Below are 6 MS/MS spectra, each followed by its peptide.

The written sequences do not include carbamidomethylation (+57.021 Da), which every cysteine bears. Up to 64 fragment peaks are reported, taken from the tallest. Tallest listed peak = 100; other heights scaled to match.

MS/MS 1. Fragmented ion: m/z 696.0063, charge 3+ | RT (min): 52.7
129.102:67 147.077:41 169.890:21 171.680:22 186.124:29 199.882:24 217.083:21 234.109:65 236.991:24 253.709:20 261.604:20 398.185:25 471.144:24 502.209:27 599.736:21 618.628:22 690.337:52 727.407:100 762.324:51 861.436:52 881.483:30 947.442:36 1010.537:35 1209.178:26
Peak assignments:
mz,ion
147.077,y1 +Q
234.109,y2 +S
502.209,y4 +HM
762.324,y6 +PY
947.442,y8 +GK
727.407,b7
881.483,b9 +PG
1010.537,b10 +E
861.436,b16^2+
217.083,y2-NH3
690.337,prec-NH3^3+
186.124,internal GK
398.185,internal PYH
Sequence: DLRVVSGPGEEGKPYHMSQ [firm]
Cleavages seen: 9 of 18

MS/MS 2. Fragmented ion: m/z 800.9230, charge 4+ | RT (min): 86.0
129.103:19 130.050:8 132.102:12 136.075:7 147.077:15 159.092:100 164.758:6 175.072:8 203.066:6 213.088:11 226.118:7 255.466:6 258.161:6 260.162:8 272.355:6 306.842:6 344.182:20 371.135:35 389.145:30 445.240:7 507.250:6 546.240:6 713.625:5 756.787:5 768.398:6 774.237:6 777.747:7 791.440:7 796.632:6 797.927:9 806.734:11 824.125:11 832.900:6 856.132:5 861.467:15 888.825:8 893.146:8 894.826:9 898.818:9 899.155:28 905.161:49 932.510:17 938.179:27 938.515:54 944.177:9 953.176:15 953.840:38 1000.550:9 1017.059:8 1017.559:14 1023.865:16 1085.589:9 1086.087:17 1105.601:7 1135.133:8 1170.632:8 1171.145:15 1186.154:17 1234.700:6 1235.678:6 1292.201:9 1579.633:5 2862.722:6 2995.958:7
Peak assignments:
mz,ion
132.102,y1 +L
344.182,y3 +PD
507.250,y4 +Y
1017.059,y18^2+
1085.589,y19^2+ +H
1135.133,y20^2+ +V
1170.632,y21^2+ +A
1234.700,y22^2+ +K
905.161,y25^3+ +GTS
938.179,y26^3+ +V
203.066,b2 +DS
389.145,b3 +W
898.818,b25^3+
953.176,b26^3+ +Y
1023.865,b28^3+ +PD
371.135,b3-H2O
175.072,a2
213.088,internal PD
136.075,Y immonium
159.092,W immonium
899.155,b25^3+ isotope
938.515,y26^3+ isotope
1017.559,y18^2+ isotope
1086.087,y19^2+ isotope
Sequence: DSWVGTSKAVHSKLRLVSAEGSRLEYPDL [good]
Cleavages seen: 11 of 28

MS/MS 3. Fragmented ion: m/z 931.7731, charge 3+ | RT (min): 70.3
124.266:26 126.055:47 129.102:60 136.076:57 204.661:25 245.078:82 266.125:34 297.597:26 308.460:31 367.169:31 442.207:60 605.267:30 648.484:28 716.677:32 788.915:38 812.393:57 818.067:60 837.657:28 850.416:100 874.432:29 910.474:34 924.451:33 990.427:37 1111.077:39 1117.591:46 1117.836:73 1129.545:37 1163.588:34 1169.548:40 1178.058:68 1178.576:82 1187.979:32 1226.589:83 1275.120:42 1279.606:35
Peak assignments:
mz,ion
442.207,y4
605.267,y5 +Y
990.427,y9
1129.545,y21^2+
1178.058,y22^2+ +P
1226.589,y23^2+ +P
818.067,y23^3+
1275.120,y24^2+ +P
850.416,y24^3+
245.078,b2 +DE
1163.588,b11
1169.548,y22-NH3^2+
136.076,Y immonium
Sequence: DEPPPGLARMVPGQQTEAENAYHQTG [good]
Cleavages seen: 8 of 25

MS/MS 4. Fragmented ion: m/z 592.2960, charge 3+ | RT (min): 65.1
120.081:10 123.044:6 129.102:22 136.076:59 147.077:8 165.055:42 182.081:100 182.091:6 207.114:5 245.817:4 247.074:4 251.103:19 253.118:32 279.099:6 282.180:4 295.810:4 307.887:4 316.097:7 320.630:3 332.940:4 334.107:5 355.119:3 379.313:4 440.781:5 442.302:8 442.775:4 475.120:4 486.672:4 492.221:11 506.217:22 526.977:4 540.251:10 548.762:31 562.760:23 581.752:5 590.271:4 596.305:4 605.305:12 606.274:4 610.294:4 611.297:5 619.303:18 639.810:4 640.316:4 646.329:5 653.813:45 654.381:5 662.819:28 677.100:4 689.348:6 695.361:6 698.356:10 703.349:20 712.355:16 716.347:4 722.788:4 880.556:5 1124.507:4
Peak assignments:
mz,ion
182.081,y1 +Y
253.118,y2 +A
279.099,b2 +DY
506.217,b8^2+
1124.507,b9 +I
562.760,b9^2+
619.303,b10^2+ +L
662.819,b11^2+ +S
712.355,b12^2+ +V
610.294,b10-H2O^2+
653.813,b11-H2O^2+
703.349,b12-H2O^2+
251.103,a2
136.076,Y immonium
Sequence: DYEKSHNHILSVVAY [firm]
Cleavages seen: 8 of 14

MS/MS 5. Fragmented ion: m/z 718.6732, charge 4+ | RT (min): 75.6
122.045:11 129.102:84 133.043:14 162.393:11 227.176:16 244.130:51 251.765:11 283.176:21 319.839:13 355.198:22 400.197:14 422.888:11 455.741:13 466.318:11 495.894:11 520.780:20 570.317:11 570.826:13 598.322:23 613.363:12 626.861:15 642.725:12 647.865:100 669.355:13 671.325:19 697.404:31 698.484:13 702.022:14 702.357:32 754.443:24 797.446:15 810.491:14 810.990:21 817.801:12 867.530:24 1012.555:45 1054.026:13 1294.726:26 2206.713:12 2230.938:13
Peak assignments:
mz,ion
1012.555,y9
570.826,y10^2+ +K
1294.726,y12 +PG
647.865,y12^2+
697.404,y13^2+ +V
810.491,y15^2+ +LI
244.130,b2 +DK
613.363,b5 +LKQ
520.780,b9^2+
570.317,b10^2+ +V
626.861,b11^2+ +L
283.176,internal PGK
810.990,y15^2+ isotope
Sequence: DKLKQPAQMVLLIVPGKPKQPQRATS [good]
Cleavages seen: 9 of 25

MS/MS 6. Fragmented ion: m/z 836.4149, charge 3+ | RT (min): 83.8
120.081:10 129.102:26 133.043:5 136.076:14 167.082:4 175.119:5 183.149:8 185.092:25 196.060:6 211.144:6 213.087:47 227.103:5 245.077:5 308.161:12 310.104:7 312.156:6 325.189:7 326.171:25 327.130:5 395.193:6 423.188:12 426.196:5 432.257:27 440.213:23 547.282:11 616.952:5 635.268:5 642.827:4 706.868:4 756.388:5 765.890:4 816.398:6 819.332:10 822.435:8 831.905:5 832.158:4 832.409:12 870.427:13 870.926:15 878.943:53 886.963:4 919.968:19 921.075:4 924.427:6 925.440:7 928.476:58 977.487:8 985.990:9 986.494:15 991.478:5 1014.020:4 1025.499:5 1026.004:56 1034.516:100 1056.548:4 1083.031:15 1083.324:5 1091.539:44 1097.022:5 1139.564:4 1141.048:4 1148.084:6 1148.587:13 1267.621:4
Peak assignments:
mz,ion
642.827,y10^2+
765.890,y12^2+ +FV
878.943,y14^2+ +PE
928.476,y15^2+ +V
985.990,y16^2+ +D
1034.516,y17^2+ +P
1091.539,y18^2+ +N
1148.084,y19^2+ +L
213.087,b2 +DP
326.171,b3 +L
440.213,b4 +N
1267.621,y10-NH3
870.427,y14-NH3^2+
919.968,y15-NH3^2+
1026.004,y17-NH3^2+
1083.031,y18-NH3^2+
1139.564,y19-NH3^2+
308.161,b3-H2O
423.188,b4-NH3
635.268,b6-NH3
185.092,a2
183.149,internal PL-CO
211.144,internal PL
227.103,internal PE
312.156,internal PDV
325.189,internal PLN
327.130,internal NPD
426.196,internal NPDV
120.081,F immonium
136.076,Y immonium
870.926,y14-NH3^2+ isotope
986.494,y16^2+ isotope
1148.587,y19^2+ isotope
Sequence: DPLNPDVPEFVPLARRHEEYN [good]
Cleavages seen: 8 of 20

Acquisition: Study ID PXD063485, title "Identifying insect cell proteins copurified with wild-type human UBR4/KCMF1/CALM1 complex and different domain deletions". This sample is of Trichoplusia ni origin. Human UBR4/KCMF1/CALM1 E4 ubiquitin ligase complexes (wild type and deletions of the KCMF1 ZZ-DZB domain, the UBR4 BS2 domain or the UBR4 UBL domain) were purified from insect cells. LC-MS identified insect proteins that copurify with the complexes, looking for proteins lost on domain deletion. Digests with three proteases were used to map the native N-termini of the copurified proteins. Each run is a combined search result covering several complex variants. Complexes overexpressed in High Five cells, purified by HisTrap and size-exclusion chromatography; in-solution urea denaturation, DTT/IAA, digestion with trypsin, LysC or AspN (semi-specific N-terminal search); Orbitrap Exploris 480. Experimental condition: strain: High Five cells; material: purified recombinant human UBR4/KCMF1/CALM1 complex with copurified insect proteins; extract: HisTrap affinity and size-exclusion purification. The proteins had been digested by Asp-N. MS/MS on Orbitrap Exploris 480, fragmentation by HCD.